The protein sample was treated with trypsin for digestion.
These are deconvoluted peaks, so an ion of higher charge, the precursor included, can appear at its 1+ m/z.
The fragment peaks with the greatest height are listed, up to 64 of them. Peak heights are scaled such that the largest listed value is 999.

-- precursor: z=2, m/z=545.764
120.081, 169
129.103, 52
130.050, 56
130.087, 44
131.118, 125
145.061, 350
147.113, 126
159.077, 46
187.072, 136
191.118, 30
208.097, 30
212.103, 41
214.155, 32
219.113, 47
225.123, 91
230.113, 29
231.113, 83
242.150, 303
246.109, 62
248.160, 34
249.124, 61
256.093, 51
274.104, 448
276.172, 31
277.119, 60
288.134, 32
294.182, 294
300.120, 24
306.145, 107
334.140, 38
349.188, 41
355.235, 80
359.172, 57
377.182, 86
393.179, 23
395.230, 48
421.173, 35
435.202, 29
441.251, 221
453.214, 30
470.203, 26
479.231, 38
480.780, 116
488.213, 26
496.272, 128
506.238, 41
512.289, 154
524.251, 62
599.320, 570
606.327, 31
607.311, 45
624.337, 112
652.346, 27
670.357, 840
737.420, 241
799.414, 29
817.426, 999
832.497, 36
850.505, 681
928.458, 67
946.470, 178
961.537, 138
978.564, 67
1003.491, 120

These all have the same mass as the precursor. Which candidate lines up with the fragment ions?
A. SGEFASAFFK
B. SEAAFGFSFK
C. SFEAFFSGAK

The peptide is SGEFASAFFK (A). Matching b and y ions: 12 for A, 3 for B and 2 for C.

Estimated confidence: 99%
Peak labels: 120.081 = Imm-F, 129.103 = y1-H2O, 130.087 = y1-NH3, 145.061 = b2, 147.113 = y1, 159.077 = internal AS, 187.072 = internal GE, 191.118 = internal FA-CO, 212.103 = internal ASA-H2O, 219.113 = internal FA, 230.113 = internal ASA, 246.109 = a3, 249.124 = internal EF-CO, 256.093 = b3-H2O, 274.104 = b3, 276.172 = y2-H2O, 277.119 = internal EF, 288.134 = internal FAS-H2O, 294.182 = y2, 306.145 = internal FAS, 334.140 = internal GEF, 377.182 = internal FASA, 393.179 = a4, 421.173 = b4, 441.251 = y3, 453.214 = internal SAFF, 512.289 = y4, 599.320 = y5, 652.346 = y6-H2O, 670.357 = y6, 799.414 = y7-H2O, 817.426 = y7, 928.458 = y8-H2O, 946.470 = y8, 1003.491 = y9